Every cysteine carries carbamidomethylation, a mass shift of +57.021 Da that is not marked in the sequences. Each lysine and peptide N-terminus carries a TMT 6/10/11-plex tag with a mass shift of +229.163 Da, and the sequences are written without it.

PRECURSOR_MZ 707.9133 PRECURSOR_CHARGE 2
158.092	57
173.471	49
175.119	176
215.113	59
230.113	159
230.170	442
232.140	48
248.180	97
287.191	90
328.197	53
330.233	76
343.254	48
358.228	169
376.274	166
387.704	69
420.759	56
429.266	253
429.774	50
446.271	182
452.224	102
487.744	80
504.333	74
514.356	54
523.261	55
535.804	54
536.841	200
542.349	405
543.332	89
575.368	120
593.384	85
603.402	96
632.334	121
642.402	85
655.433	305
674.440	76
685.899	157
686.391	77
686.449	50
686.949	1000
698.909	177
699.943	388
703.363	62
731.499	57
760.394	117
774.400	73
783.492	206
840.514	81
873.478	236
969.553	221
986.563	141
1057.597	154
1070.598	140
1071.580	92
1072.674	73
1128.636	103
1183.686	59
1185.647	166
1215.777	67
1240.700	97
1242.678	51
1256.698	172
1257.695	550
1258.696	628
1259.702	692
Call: GAAILQGETLGR
P(correct): 0.99
Mods: only the fixed ones
Precursor mass error: -1.6 ppm
Intensity explained: 41%
Bond coverage: 11 of 11
Observed mass: 1413.812 Da
Residues whose order the peaks leave open: none
Peak annotations: 158.092 [y1-NH3], 175.119 [y1], 215.113 [y2-NH3], 230.170 [tag ion], 232.140 [y2], 287.191 [b1], 328.197 [y3-NH3], 330.233 [a2], 358.228 [b2], 429.266 [b3], 446.271 [y4], 514.356 [a4], 542.349 [b4], 632.334 [y6], 655.433 [b5], 698.909 [parent-H2O^2], 760.394 [y7], 783.492 [b6], 840.514 [b7], 873.478 [y8], 969.553 [b8], 986.563 [y9], 1057.597 [y10], 1070.598 [b9], 1128.636 [y11], 1183.686 [b10], 1240.700 [b11]

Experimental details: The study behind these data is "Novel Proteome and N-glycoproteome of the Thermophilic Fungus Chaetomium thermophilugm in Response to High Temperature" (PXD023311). The sample comes from Thermochaetoides thermophila. Conditions of this sample: strain: CGMCC 3.17990; material: mycelium; medium: CCM medium; time: 3 days growth; temperature: 30, 50 and 55 °C mixed in one TMT set; fraction: 9. Enzyme used for proteolysis: trypsin. Measured on Q Exactive Plus (HCD).